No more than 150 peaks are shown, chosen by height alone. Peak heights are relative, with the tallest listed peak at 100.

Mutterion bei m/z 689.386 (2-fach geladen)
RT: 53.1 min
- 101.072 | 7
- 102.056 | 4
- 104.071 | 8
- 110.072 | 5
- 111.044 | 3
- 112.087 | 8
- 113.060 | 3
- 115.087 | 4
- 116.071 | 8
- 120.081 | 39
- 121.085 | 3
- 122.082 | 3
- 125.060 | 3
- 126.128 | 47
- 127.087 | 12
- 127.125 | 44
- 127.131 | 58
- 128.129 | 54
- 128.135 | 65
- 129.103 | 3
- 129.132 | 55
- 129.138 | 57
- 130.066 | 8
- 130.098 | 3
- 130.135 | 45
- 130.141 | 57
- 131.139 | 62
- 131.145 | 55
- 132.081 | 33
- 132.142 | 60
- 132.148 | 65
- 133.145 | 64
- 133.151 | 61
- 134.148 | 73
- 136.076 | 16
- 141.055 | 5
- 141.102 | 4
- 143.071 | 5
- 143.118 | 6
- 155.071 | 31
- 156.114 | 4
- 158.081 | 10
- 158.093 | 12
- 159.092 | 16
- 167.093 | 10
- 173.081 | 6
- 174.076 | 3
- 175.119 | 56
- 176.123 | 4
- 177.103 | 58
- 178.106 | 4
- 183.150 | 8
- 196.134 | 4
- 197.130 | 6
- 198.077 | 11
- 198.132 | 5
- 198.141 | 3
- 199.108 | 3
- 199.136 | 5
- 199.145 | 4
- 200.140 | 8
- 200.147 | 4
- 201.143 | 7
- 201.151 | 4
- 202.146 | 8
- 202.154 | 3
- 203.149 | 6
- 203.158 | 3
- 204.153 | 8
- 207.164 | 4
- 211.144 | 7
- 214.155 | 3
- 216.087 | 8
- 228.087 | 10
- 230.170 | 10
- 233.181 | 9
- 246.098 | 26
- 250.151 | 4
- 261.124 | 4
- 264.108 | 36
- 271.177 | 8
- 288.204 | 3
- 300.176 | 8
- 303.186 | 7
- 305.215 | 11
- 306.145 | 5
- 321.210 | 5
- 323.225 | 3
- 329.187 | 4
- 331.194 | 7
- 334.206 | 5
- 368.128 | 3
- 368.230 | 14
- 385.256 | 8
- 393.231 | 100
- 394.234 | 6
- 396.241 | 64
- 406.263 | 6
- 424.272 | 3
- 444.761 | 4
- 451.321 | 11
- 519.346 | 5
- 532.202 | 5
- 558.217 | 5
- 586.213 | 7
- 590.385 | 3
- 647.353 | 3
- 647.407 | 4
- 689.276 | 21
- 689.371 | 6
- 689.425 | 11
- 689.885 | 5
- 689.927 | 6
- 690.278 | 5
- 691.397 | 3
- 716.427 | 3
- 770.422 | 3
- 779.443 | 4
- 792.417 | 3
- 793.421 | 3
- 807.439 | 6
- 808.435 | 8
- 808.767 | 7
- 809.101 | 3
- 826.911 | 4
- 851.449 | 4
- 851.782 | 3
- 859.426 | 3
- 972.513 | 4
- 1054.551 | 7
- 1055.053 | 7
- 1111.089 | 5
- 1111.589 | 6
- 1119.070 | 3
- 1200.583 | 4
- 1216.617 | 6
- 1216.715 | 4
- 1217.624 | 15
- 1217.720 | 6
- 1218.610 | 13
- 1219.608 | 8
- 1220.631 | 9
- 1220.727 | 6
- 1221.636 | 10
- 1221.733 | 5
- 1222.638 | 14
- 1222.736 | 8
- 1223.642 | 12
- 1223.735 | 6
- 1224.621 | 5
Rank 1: [+304.2071]-TLAGC[+57.0215]WPLR (90%)
Chemical formula: C56[13C]7H101N15[15N]2O15S | Bonds covered: 8 of 8 | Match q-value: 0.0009 | Protein: Rhomboid domain-containing protein 3 (RHBDD3, Q9Y3P4) | Species: Homo sapiens | Neutral mass: 1376.757 Da
Peak annotations: {"112.087": "R-NH3 immonium", "126.128": "tag reporter", "127.125": "tag reporter", "127.131": "tag reporter", "128.129": "tag reporter", "128.135": "tag reporter", "129.132": "tag reporter", "129.138": "tag reporter", "130.135": "tag reporter", "130.141": "tag reporter", "131.139": "tag reporter", "131.145": "tag reporter", "132.142": "tag reporter", "132.148": "tag reporter", "133.145": "tag reporter", "133.151": "tag reporter", "134.148": "tag reporter", "158.093": "y1-NH3", "159.092": "W immonium", "175.119": "y1", "176.123": "y1 iso1", "271.177": "y2-NH3", "288.204": "y2", "305.215": "tag ion", "368.230": "y3-NH3", "385.256": "y3", "406.263": "b1", "519.346": "b2", "590.385": "b3", "647.407": "b4", "779.443": "a5", "807.439": "b5", "859.426": "y7", "972.513": "y8"}

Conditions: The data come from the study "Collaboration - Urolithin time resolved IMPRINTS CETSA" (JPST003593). In terms of species, the sample is from Homo sapiens. Experimental condition: strain: HEK293; material: cells; fraction: 18. Peptides were generated by digestion with trypsin. Spectra were recorded on Q Exactive using HCD fragmentation.